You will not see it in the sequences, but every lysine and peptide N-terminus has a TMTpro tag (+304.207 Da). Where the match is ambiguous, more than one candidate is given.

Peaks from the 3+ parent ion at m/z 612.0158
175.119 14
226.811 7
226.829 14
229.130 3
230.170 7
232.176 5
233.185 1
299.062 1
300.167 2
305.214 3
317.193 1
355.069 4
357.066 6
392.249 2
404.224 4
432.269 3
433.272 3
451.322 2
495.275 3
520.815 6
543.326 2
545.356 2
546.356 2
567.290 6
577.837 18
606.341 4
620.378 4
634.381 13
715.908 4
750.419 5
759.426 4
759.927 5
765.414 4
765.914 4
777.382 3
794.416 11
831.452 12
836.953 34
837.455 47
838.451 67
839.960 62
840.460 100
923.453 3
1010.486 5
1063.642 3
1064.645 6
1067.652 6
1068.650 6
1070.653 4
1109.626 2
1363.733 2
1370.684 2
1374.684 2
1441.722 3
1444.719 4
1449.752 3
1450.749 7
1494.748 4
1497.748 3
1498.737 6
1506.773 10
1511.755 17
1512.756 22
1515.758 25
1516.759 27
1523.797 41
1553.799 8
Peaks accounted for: [(175.12, "y1"), (317.19, "y3"), (404.22, "y4"), (567.29, "y5"), (794.42, "y7"), (923.45, "y8"), (1010.49, "y9"), (392.25, "b1"), (520.82, "b4(2+)"), (577.84, "b5(2+)"), (634.38, "b6(2+)"), (715.91, "b7(2+)"), (759.43, "b8(2+)"), (229.13, "y2-NH3"), (300.17, "y3-NH3"), (777.38, "y7-NH3"), (750.42, "b8-H2O(2+)"), (606.34, "prec-NH3(3+)"), (305.21, "whole tag"), (759.93, "b8(2+) 13C")]
Ranking:
  SKSENLYSAAR: very high
Modified residues: only the fixed ones
Calculated mass: 1833.0242 Da
Precursor mass error: +0.8 ppm
Explained intensity: 16%
Bond coverage: 9 of 10
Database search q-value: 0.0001
Precursor neutral mass: 1833.026 Da
Order not shown by the fragments: none

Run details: Proteins were proteolysed with trypsin. Recorded on Orbitrap Fusion Lumos.